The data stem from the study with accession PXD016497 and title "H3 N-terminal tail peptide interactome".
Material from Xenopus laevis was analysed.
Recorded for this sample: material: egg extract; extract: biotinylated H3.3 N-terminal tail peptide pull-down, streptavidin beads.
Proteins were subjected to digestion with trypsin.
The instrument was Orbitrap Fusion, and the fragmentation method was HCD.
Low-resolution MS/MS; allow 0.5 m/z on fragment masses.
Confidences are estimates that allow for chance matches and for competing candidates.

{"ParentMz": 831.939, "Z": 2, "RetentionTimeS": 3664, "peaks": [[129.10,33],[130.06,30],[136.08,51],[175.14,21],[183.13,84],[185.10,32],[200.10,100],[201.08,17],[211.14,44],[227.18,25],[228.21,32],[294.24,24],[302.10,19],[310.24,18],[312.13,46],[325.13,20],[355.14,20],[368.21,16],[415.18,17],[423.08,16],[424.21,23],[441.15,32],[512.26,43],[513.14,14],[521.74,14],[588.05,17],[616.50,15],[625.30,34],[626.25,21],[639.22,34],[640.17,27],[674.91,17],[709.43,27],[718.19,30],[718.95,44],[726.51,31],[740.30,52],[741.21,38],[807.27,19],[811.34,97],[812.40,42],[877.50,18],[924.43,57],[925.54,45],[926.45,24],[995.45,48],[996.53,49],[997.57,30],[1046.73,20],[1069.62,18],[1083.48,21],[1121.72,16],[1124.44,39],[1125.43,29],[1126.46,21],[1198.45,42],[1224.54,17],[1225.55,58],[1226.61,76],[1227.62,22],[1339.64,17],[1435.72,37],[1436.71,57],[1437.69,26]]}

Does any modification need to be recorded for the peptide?
Modifications to report: none.

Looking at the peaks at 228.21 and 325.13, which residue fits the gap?
It works out to 96.92, which fits proline (P) (residue mass 97.05).

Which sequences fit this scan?
NLPLTEALATSQNYK [99%]

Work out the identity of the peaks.
* 129.10 = y1-H2O+
* 136.08 = immonium Y
* 200.10 = a2+
* 211.14 = b2-NH3+
* 228.21 = b2+
* 310.24 = y2+
* 325.13 = b3+
* 424.21 = y3+
* 639.22 = y5+
* 709.43 = y13-H2O++
* 718.19 = y13++
* 740.30 = y6+
* 811.34 = y7+
* 812.40 = y7+ 13C
* 924.43 = y8+
* 995.45 = y9+
* 1124.44 = y10+
* 1125.43 = y10+ 13C
* 1225.55 = y11+
* 1435.72 = y13+